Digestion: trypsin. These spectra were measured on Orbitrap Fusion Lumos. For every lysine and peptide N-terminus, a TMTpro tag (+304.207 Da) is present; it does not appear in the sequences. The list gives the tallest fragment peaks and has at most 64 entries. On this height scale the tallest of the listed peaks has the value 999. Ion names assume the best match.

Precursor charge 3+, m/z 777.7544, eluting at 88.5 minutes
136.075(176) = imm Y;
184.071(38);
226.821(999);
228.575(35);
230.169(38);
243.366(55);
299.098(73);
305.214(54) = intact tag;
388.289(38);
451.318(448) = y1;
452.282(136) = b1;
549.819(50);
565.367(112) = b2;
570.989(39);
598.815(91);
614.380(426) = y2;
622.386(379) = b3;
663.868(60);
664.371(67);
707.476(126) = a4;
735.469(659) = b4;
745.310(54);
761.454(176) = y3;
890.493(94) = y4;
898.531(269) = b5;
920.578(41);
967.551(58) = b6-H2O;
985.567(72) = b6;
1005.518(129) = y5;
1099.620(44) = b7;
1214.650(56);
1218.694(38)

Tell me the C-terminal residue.
Residue: lysine (K).

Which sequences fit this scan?
FLGIYSNNLDEFYK (high)